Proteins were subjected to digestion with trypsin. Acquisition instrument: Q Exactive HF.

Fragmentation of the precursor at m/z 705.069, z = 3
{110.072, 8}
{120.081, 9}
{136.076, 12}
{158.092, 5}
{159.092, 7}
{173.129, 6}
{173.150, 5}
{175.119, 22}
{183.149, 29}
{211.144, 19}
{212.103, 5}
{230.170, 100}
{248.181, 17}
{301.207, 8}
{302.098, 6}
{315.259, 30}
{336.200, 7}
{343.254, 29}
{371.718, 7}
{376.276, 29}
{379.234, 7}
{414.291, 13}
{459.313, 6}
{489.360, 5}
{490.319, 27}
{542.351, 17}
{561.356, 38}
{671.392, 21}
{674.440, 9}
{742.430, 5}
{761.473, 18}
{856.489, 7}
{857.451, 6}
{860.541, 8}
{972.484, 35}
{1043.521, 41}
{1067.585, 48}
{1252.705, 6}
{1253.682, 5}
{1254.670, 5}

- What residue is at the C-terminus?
  K (lysine).

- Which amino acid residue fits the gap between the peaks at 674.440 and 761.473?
  Gap: 87.033 | Match: serine (S) | Residue mass: 87.032

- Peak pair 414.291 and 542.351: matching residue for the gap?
  The spacing of 128.060 matches glutamine (Q), whose residue mass is 128.059.

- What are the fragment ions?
  y1 = 376.276 | y2 = 490.319 | y3 = 561.356 | y4 = 674.440 | y5 = 761.473 | y6 = 860.541 | b1 = 301.207 | b2 = 414.291 | b3 = 542.351 | b4 = 671.392 | b5 = 742.430 | b6 = 857.451 | b7 = 972.484 | b8 = 1043.521 | internal PI-CO = 183.149 | internal PI = 211.144 | internal ADD = 302.098 | cleaved tag = 230.170

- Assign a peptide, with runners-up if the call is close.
  [TMT6plex]-ALQEADDAPIVSLANK[TMT6plex]
P(correct): 99%

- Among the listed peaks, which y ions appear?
  y1, y2, y3, y4, y5 and y6.

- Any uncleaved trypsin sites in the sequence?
  No missed sites.

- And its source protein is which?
  ATPase (Synpcc7942_2071, Q31LG8), residues 217 to 232 (other genes whose proteins hold it: 1).